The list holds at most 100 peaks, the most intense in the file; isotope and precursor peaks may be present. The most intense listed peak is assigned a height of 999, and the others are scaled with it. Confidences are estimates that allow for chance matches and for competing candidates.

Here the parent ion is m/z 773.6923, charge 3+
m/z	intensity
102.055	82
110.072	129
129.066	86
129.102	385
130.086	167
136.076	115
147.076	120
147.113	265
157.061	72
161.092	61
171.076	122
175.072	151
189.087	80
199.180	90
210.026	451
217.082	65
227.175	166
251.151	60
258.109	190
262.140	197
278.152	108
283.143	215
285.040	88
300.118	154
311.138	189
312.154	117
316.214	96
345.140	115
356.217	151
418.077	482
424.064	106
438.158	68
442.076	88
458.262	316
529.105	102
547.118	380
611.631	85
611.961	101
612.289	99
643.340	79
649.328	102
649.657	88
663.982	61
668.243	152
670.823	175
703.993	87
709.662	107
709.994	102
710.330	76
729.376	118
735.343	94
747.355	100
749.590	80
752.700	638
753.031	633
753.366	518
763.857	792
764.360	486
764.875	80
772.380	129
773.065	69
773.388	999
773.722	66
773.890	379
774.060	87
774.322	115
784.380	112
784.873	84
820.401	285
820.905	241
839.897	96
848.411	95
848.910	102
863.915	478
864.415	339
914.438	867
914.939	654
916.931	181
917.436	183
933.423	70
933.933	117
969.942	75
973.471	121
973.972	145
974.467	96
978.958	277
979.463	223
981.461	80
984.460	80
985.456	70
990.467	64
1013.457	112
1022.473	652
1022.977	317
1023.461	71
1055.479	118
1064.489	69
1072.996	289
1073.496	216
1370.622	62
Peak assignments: 102.06 is imm. E, 129.07 is internal-GA, 129.10 is y1-H2O, 130.09 is y1-NH3, 147.08 is a2, 147.11 is y1, 157.06 is b2-H2O, 161.09 is internal-ST-CO, 171.08 is internal-ST-H2O, 175.07 is b2, 189.09 is internal-ST, 217.08 is internal-SE, 258.11 is b3-H2O, 262.14 is y2, 312.15 is internal-PVD, 345.14 is b4-H2O, 458.26 is y4, 643.34 is y7, 670.82 is y13++, 735.34 is y14++, 763.86 is y15++, 764.36 is y15++ 13C, 820.40 is y16++, 820.91 is y16++ 13C, 863.92 is y17++, 864.42 is y17++ 13C, 914.44 is y18++, 914.94 is y18++ 13C, 969.94 is y19-H2O++, 978.96 is y19++, 979.46 is y19++ 13C, 984.46 is y10, 985.46 is y10 13C, 1013.46 is y20-H2O++, 1022.47 is y20++, 1022.98 is y20++ 13C, 1064.49 is y21-NH3++, 1073.00 is y21++, 1073.50 is y21++ 13C
Candidates:
1) SSTSETSLGEERAPDEGGAPVDK 99%
Monoisotopic mass: 2318.0510 Da
Matched intensity: 48%
Bond coverage: 14 of 22
Species: Homo sapiens
Neutral mass: 2318.055 Da

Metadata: The sample was taken from Homo sapiens. Sample conditions: material: brain; extract: sarkosyl-insoluble fraction; clinical group: Parkinson's disease; method: label-free LC-MS/MS, Q Exactive Plus. Digest: trypsin. The method of fragmentation was HCD.